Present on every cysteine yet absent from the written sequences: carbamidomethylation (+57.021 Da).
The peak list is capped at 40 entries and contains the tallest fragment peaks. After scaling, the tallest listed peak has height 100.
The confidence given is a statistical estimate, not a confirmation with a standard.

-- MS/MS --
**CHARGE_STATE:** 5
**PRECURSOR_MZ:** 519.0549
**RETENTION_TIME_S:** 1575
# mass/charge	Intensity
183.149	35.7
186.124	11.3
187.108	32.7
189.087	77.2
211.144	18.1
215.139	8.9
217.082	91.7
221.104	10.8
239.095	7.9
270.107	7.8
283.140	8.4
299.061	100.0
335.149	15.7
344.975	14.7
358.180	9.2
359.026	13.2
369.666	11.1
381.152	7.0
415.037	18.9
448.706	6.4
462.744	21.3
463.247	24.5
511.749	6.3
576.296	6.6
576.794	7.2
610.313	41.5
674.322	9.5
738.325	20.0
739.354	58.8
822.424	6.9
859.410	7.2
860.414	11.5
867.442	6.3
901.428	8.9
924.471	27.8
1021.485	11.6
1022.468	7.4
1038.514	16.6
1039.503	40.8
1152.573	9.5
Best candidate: SVSELPIM[+15.9949]HQDWLN[+0.9840]GKEFKCR
Posterior probability: 0.95
Could also be: none
PTMs: oxidation on M8 and deamidation on N14
Elemental formula: C113H175N31O35S2
Calculated monoisotopic mass: 2590.2308 Da
Error: +2.8 ppm
Cleavages seen: 9 of 20
Measured neutral mass: 2590.238 Da
Peak annotations: [(187.108, "b2"), (335.149, "y2"), (358.180, "internal PIM[+15.9949]"), (381.152, "internal HQD"), (462.744, "y7++"), (463.247, "y3"), (511.749, "y8-NH3++"), (576.794, "y9++"), (610.313, "y4"), (738.325, "internal PIM[+15.9949]HQD"), (739.354, "y5"), (867.442, "y6"), (924.471, "y7"), (1021.485, "y8-H2O"), (1022.468, "y8-NH3"), (1039.503, "y8"), (1152.573, "y9")]

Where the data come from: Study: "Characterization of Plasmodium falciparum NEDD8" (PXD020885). This sample is of Saccharomyces cerevisiae origin. Recorded for this sample: strain: BY4741; material: anti-HA immunoprecipitate of cell lysate; genotype: wild type; treatment: anti-HA immunoprecipitation; medium: YPD; extract: in-gel tryptic digest. Digestion of the proteins employed trypsin. Setup: Q Exactive HF, HCD.